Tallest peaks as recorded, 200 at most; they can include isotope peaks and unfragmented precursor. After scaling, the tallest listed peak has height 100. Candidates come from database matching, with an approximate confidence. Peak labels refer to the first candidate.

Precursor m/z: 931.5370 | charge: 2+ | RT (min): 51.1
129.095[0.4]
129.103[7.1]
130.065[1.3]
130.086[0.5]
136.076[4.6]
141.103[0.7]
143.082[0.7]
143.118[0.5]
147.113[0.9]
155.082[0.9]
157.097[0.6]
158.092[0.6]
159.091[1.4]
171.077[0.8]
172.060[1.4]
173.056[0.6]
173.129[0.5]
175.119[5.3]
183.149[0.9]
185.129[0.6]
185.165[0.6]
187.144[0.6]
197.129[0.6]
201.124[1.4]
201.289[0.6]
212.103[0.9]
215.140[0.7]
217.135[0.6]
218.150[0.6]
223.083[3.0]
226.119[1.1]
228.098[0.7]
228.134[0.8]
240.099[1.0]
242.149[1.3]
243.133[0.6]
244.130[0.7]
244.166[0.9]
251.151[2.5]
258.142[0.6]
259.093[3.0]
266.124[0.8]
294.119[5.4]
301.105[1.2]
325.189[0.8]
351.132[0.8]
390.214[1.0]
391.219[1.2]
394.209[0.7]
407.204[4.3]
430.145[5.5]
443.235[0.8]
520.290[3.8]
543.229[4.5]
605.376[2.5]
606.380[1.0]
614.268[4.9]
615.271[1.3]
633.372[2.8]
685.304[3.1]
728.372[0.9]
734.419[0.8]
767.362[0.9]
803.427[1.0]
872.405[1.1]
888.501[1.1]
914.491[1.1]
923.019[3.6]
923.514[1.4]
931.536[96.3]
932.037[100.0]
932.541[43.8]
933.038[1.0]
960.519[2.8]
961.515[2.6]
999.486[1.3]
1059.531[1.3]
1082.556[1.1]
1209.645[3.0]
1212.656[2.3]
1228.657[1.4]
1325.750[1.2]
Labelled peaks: y1 175.119, y5 605.376, y6 734.419, y8 960.519, b2 223.083, b3 294.119, b4 407.204, b5 520.290, b6 633.372, y1-NH3 158.092, y11-NH3 1325.750, a3 266.124, prec-NH3^2 923.019, prec^2 931.536, y5 13C 606.380, prec-NH3^2 13C 923.514, prec^2 13C 932.037, prec^2 13C2 932.541, prec^2 13C3 933.038, y8 13C 961.515
Best hit: (+27.99)-GHALLILRPEELGFLR - highly likely, 90%
Modifications: formylation on the N-terminus; Formula: C86H140N24O22; Calculated monoisotopic mass: 1861.0574 Da; Mass error: +1.1 ppm; Backbone bonds with an ion: 9 of 15; Protein match: ATP-dependent RNA helicase DDX18 (Ddx18, Q8K363); Species: Mus musculus; Precursor neutral mass: 1861.059 Da; Order taken from the database: G1-H2, L7-R8, P9-E10, L12-L15

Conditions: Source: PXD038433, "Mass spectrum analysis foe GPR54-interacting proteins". Species of origin: Mus musculus. Sample conditions: strain: RAW264.7; material: macrophage cell line whole-cell lysate; time: 20 minutes; extract: anti-Gpr54 immunoprecipitation, on-bead tryptic digest. The enzyme used for digestion was trypsin. Mass spectrometer: Q Exactive. Fragmentation method: HCD.